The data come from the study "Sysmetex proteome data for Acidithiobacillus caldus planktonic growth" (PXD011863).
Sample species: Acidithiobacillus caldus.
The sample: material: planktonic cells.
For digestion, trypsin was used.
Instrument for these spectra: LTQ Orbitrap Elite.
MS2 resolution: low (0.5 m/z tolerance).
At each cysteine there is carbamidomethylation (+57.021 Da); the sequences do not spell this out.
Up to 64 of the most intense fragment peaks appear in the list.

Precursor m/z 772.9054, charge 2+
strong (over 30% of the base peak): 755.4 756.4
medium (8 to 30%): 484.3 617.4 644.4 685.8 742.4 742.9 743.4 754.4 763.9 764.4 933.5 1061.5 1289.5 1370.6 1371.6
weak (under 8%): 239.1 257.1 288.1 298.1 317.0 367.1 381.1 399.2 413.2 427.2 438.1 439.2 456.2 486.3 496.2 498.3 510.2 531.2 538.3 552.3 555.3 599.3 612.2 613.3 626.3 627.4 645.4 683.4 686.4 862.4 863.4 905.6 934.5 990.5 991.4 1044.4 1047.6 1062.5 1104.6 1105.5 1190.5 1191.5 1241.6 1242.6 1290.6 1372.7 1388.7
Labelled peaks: {"498.3": "y4", "612.2": "y6 +GG", "862.4": "y8 +IH", "1061.5": "y10 +AQ", "531.2": "y10 2+", "1289.5": "y12 +VE", "484.3": "b4", "683.4": "b6 +AQ", "933.5": "b8 +IH", "1047.6": "b10 +GG", "1104.6": "b11 +G", "1241.6": "b12 +H", "1370.6": "b13 +E", "685.8": "b13 2+", "239.1": "b2-NH3", "456.2": "a4", "763.9": "prec-H2O 2+", "863.4": "y8 iso1", "934.5": "b8 iso1", "1062.5": "y10 iso1", "1105.5": "b11 iso1", "1242.6": "b12 iso1", "1290.6": "y12 iso1", "1371.6": "b13 iso1"}
Possible identities: {"VRVEAQIHGGGHER": "high"}
Modifications: none | Formula: C64H105N25O20 | Calculated mass: 1543.7968 Da | Precursor error: -0.3 ppm | Matched intensity: 31% | Bonds covered: 8 of 13 | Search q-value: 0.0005 | Source protein: Cysteine desulfurase IscS (iscS, A0A1E7YX73) | Position in protein: 241-254